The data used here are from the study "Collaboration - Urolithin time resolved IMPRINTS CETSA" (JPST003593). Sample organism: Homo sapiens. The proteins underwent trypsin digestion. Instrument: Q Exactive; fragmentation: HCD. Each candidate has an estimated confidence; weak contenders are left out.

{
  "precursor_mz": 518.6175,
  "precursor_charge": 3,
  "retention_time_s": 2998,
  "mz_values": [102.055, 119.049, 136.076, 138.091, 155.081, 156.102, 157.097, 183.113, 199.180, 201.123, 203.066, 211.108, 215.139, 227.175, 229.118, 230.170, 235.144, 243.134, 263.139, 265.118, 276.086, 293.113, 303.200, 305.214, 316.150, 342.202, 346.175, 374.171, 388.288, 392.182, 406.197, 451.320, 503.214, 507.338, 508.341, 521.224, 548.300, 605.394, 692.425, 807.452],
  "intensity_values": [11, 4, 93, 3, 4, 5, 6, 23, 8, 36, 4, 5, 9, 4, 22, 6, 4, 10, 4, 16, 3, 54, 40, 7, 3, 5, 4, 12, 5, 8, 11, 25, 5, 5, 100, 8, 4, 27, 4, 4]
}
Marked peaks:
m/z 451.320: y(1)
m/z 508.341: y(2)
m/z 605.394: y(3)
m/z 303.200: y(3)++
m/z 692.425: y(4)
m/z 807.452: y(5)
m/z 229.118: b(2)
m/z 392.182: b(3)
m/z 521.224: b(4)
m/z 211.108: b(2)-H2O
m/z 374.171: b(3)-H2O
m/z 503.214: b(4)-H2O
m/z 102.055: a(1)
m/z 201.123: a(2)
m/z 155.081: internal-PG
m/z 199.180: internal-LL-CO
m/z 203.066: internal-DS
m/z 215.139: internal-EL-CO
m/z 227.175: internal-LL
m/z 235.144: internal-VY-CO
m/z 243.134: internal-EL
m/z 263.139: internal-VY
m/z 265.118: internal-YE-CO
m/z 293.113: internal-YE
m/z 316.150: internal-LDS
m/z 342.202: internal-LLD
m/z 406.197: internal-YEL
m/z 136.076: Imm-Y
m/z 305.214: cleaved tag
Top candidate: EVYELLDSPGK[TMTpro]
Posterior probability: 99%
Elemental formula: C64[13C]7H113N13[15N]2O23
Theoretical neutral mass: 1552.8309 Da
Explained intensity: 89%
Bonds covered: 8 of 10
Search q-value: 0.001
Species: Homo sapiens
Neutral mass: 1552.831 Da
Residues whose order the peaks leave open: E1-V2